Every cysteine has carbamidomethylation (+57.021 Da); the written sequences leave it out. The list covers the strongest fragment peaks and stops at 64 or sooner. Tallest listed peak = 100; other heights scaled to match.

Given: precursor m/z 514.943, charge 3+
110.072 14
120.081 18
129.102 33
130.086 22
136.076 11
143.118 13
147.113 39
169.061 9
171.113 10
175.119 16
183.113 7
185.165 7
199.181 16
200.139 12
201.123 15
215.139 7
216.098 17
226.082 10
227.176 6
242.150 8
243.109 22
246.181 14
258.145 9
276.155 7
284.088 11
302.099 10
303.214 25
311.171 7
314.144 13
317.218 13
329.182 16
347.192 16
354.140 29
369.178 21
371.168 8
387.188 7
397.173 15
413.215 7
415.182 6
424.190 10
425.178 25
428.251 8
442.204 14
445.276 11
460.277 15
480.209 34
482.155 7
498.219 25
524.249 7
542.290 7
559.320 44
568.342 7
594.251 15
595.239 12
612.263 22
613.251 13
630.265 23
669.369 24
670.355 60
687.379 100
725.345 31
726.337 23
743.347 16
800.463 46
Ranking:
1. EGDLTNLLQNQAVK (confident)
Mods: none
Explained intensity: 64%
Bonds covered: 9 of 13
Protein: Fanconi anemia group I protein (FANCI, Q9NVI1)
Position in protein: 26-39
Species: Homo sapiens
Observed mass: 1541.807 Da
Fragment ions: 129.10 (y1-H2O); 130.09 (y1-NH3); 143.12 (internal AV-CO); 147.11 (y1); 169.06 (b2-H2O); 171.11 (internal AV); 199.18 (internal LL-CO); 215.14 (internal LT); 216.10 (internal TN); 227.18 (internal LL); 242.15 (internal LQ); 243.11 (internal QN); 246.18 (y2); 284.09 (b3-H2O); 302.10 (b3); 311.17 (internal LTN-H2O); 314.14 (internal NQA); 317.22 (y3); 329.18 (internal LTN); 371.17 (internal QNQ); 387.19 (a4); 397.17 (b4-H2O); 413.22 (internal NQAV); 415.18 (b4); 428.25 (y4-NH3); 442.20 (internal QNQA); 445.28 (y4); 498.22 (b5-H2O); 542.29 (y5-NH3); 559.32 (y5); 612.26 (b6-H2O); 613.25 (b6-NH3); 670.36 (y6-NH3); 687.38 (y6); 725.35 (b7-H2O); 726.34 (b7-NH3); 800.46 (y7)

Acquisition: The sample derives from Homo sapiens. Conditions of this sample: strain: HEK293T; material: cells; method: Q Exactive, data-dependent MS/MS. Proteins were cut into peptides with trypsin. Spectra were acquired by HCD fragmentation.